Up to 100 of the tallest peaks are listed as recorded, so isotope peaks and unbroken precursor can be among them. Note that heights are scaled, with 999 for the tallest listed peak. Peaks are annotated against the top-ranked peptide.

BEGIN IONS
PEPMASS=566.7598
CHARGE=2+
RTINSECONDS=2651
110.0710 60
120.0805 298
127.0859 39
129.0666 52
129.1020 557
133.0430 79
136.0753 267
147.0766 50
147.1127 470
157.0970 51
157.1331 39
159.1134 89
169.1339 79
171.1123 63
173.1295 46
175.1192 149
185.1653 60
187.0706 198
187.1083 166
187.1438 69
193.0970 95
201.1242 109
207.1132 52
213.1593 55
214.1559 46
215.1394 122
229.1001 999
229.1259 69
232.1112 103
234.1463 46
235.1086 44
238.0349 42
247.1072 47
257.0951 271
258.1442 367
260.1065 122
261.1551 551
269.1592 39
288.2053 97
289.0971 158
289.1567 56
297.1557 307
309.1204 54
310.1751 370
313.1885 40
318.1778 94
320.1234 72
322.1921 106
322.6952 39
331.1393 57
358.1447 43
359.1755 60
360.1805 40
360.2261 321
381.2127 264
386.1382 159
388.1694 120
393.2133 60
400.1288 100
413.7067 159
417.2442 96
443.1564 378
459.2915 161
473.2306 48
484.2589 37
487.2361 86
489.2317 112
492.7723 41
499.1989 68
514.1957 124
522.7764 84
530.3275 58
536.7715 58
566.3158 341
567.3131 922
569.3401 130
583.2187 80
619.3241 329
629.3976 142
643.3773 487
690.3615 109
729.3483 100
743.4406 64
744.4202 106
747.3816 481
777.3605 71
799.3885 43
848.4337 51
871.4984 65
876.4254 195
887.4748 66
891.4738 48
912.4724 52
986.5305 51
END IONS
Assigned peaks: 147.11 [y1], 261.16 [y2], 360.23 [y3], 459.29 [y4], 619.32 [y5], 690.36 [y6], 747.38 [y7], 876.43 [y8], 257.10 [b2], 386.14 [b3], 443.16 [b4], 514.20 [b5], 129.10 [y1-H2O], 229.10 [a2], 358.14 [a3], 289.10 [GAC[Carbamidomethyl] internal], 313.19 [VVN internal], 359.18 [C[Carbamidomethyl]VV internal], 133.04 [C(cam) immonium]
Proposed peptide: C[Pyro-carbamidomethyl]LEGAC[Carbamidomethyl]VVNK
P(correct): 75%
Measured neutral mass: 1131.505 Da

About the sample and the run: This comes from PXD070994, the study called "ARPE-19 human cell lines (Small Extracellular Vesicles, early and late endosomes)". The sample originates from Homo sapiens. Sample details: strain: ARPE-19; material: late endosomes; genotype: wild type. The protease used was trypsin. For these measurements the instrument was Q Exactive HF.